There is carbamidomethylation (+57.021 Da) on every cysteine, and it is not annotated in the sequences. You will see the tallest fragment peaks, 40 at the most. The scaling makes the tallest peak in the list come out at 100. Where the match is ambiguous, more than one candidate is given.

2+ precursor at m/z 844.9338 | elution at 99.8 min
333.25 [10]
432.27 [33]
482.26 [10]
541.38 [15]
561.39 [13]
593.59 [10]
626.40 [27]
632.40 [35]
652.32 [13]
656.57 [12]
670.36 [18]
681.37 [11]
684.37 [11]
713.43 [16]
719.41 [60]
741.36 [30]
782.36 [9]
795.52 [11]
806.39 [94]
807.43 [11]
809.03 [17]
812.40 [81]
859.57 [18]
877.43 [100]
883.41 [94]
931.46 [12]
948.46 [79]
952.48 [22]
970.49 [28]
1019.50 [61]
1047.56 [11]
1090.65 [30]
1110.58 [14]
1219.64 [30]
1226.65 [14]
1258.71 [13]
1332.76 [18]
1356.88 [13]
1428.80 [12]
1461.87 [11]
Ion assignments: 333.25 y3, 432.27 y4, 561.39 y5, 632.40 y6, 652.32 b6-H2O, 670.36 b6, 713.43 a7, 719.41 y7, 741.36 b7, 795.52 y16(2+), 806.39 y8, 807.43 y8 iso1, 812.40 b8, 877.43 y9, 883.41 b9, 931.46 y10-NH3, 948.46 y10, 952.48 b10-H2O, 970.49 b10, 1019.50 y11, 1090.65 y12, 1110.58 b12-H2O, 1219.64 y13, 1332.76 y14, 1461.87 y15
Proposed sequence: VQELEAAAASSAEVASR, near certain, 99%
PTMs: none
Calculated monoisotopic mass: 1687.8377 Da
Precursor error: +9.1 ppm
Bonds covered: 14 of 16
Neutral mass: 1687.853 Da

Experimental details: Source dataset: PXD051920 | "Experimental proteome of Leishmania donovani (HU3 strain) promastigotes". The sample is from Leishmania donovani. Mid-log promastigotes lysed in SDS/urea buffer; S-Trap trypsin digestion or short-run SDS-PAGE in-gel digestion with trypsin or chymotrypsin; C18 desalting; nanoLC (180 min gradient, C18) on LTQ-Orbitrap Velos Pro, top-20 DDA with dynamic exclusion. Sample conditions: strain: HU3; material: promastigote cells; time: mid-logarithmic growth phase; medium: RPMI with 10% fetal bovine serum and hemin. Proteolysis: trypsin. Recorded on LTQ Orbitrap Velos. Low-resolution MS/MS; allow 0.5 m/z on fragment masses.